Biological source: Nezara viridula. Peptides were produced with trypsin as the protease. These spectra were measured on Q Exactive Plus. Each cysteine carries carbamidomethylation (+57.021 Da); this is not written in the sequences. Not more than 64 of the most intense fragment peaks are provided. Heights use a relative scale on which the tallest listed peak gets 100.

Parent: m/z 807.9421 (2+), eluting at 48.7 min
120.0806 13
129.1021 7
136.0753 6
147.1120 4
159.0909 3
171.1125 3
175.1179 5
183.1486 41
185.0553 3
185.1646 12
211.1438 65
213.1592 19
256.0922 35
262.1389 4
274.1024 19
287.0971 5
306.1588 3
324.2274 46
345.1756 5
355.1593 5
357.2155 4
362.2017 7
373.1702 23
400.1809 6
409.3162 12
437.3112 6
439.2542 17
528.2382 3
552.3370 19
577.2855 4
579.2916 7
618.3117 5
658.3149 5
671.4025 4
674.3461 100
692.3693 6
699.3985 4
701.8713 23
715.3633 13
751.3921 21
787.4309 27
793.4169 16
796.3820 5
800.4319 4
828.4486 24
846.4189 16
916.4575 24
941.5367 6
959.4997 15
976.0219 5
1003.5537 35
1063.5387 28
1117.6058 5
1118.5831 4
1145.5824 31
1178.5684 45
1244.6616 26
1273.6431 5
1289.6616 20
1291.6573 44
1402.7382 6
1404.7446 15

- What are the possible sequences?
  LPILDFEIPSQSQK
Confidence: very high
Close rivals: none close

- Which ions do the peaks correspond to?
  y6 at 674.3461, b2 at 211.1438, b3 at 324.2274, y10 at 1178.5684, y11 at 1291.6573, a2 at 183.1486, y9 at 1063.5387, y7 at 787.4309, y8 at 916.4575, b7 at 828.4486, y13²⁺ at 751.3921, b5 at 552.3370, int(PILD) at 439.2542, y12 at 1404.7446, Imm-F at 120.0806, int(PILDFE) at 715.3633, a4 at 409.3162, y1-H2O at 129.1021, y3 at 362.2017, b4 at 437.3112, int(PSQS) at 400.1809, b8 at 941.5367, y3-NH3 at 345.1756, y11-H2O at 1273.6431, b6 at 699.3985, y1 at 147.1120, y5 at 577.2855, int(PSQSQ) at 528.2382
Looks chimeric with: DSAVVWINDIELDK, charge 2, m/z 808.91; its peaks: y2 at 262.1389, b3 at 274.1024, b4 at 373.1702, b6 at 658.3149, y7 at 846.4189, y8 at 959.4997, y9 at 1145.5824